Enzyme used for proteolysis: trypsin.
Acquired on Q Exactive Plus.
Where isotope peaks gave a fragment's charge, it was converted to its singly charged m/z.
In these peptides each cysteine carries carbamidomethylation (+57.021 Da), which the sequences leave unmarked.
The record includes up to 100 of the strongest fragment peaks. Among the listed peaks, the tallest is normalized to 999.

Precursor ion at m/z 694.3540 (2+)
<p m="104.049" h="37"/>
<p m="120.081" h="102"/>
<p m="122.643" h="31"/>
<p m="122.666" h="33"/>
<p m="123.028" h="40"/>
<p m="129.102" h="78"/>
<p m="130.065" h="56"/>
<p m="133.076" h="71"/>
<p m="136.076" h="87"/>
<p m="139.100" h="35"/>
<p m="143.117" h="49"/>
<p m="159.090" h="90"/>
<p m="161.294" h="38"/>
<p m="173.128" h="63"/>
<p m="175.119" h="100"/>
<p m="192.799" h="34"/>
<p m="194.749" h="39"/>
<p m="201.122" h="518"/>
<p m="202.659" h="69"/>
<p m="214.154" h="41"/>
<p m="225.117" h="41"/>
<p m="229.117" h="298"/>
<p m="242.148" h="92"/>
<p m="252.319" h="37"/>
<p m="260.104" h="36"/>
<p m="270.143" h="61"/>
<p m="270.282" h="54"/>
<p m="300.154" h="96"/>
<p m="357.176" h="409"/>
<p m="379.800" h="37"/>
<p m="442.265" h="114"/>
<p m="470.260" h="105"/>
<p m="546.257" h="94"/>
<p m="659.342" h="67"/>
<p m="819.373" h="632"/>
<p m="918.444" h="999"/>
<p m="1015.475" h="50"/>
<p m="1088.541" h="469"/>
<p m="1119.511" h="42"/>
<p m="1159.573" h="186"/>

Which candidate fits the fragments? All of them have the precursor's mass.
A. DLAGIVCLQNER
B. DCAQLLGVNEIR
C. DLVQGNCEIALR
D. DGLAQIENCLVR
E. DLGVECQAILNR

Result: A, DLAGIVCLQNER. Per candidate, the matched b and y ions number 11 for A, 1 for B, 3 for C, 2 for D and 3 for E.

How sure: 0.99
Annotation: 175.119 -> y1+, 201.122 -> a2+, 214.154 -> int LQ-CO, 229.117 -> b2+, 242.148 -> int LQ, 260.104 -> int VC, 300.154 -> b3+, 357.176 -> b4+, 442.265 -> a5+, 470.260 -> b5+, 546.257 -> y4+, 659.342 -> y5+, 819.373 -> y6+, 918.444 -> y7+, 1088.541 -> y9+, 1159.573 -> y10+